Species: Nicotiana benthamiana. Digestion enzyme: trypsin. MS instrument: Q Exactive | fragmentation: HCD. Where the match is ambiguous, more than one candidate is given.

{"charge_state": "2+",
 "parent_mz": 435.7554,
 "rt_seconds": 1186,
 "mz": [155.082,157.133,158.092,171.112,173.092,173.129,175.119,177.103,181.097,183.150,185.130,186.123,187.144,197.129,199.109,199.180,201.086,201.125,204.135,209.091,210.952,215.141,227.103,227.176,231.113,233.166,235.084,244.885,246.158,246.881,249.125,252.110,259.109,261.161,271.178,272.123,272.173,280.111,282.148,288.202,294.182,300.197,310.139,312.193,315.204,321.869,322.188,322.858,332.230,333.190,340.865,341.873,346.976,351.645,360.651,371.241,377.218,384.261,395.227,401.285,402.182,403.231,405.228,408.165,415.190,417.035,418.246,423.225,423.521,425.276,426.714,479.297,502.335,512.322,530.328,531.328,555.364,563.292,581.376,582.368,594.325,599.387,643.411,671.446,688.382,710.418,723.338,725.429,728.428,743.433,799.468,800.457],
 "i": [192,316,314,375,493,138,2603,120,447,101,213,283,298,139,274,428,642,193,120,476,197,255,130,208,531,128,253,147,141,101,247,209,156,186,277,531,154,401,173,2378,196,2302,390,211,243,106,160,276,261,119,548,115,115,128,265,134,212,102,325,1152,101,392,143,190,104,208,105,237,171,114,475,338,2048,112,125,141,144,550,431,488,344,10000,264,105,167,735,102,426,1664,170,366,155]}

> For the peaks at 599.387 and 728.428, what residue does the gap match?
Peak-to-peak difference 129.041; matches glutamate (E), residue mass 129.043.

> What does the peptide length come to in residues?
Residues: 8.

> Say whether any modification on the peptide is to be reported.
No, none to report.

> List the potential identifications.
AAEPTLIR, 99%

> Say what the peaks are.
ion	m/z
y1	175.119
y2	288.202
y3	401.285
y4	502.335
y5	599.387
y5²⁺	300.197
y6	728.428
y7	799.468
b3	272.123
y1-NH3	158.092
y2-NH3	271.178
y3-NH3	384.261
y5-H2O	581.376
y6-H2O	710.418
int PT-CO	171.112
int AE-CO	173.092
int PT-H2O	181.097
int TL-CO	187.144
int TL-H2O	197.129
int PT	199.109
int LI-CO	199.180
int AE	201.086
int EP-H2O	209.091
int TL	215.141
int EP	227.103
int LI	227.176
int PTL-H2O	294.182
int PTL	312.193
int PTLI	425.276

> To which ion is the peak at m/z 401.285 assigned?
What appears at m/z 401.285 is y3, namely the last 3 residues (LIR), charge 1+.

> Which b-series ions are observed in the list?
b3.